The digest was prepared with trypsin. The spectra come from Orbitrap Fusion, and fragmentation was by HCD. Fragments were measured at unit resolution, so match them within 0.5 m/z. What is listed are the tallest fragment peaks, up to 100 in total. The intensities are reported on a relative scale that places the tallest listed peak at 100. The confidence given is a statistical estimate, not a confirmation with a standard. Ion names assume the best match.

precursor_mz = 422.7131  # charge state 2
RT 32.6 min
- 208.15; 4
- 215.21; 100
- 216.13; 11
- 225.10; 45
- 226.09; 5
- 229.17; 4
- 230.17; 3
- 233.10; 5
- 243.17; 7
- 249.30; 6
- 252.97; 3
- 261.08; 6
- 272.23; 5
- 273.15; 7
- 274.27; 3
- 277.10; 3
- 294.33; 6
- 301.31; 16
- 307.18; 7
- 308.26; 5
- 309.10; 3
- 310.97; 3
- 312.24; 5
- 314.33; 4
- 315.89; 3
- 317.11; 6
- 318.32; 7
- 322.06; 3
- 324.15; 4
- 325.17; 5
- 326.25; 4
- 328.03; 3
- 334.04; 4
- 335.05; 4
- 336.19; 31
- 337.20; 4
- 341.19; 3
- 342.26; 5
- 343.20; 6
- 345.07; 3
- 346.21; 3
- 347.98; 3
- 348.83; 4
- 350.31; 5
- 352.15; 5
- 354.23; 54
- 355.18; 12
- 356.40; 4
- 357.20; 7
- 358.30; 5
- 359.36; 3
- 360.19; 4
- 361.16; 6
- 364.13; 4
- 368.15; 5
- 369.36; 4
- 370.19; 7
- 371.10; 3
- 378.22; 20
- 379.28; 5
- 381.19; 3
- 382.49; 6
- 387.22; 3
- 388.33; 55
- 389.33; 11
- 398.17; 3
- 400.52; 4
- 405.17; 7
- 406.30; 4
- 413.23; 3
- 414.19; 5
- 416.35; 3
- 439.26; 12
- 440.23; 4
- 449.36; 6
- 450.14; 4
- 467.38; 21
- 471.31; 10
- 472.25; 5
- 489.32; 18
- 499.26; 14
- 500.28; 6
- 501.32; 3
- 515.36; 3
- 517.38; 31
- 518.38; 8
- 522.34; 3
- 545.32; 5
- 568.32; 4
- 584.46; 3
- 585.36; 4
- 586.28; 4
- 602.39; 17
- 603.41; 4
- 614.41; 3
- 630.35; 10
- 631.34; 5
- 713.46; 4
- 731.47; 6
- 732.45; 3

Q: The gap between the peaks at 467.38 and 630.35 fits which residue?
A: The gap is 162.97, which matches tyrosine (Y), residue mass 163.06.

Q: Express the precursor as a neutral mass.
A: First m/z − 1.00728, then × 2: 843.412 Da.

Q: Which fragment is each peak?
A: 215.21 y_2 or a_2; 225.10 b_2-18; 243.17 b_2; 312.24 b_3-18; 378.22 y_3; 379.28 y_3+i; 439.26 a_4; 467.38 b_4; 515.36 y_4; 602.39 y_5; 603.41 y_5+i; 630.35 b_5; 631.34 b_5+i

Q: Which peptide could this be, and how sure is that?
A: LESHYPV
Certainty: 0.99
Close rivals: nothing close

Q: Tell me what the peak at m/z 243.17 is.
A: The peak at m/z 243.17 comes from b_2, that is, the first 2 residues (LE), charge 1+.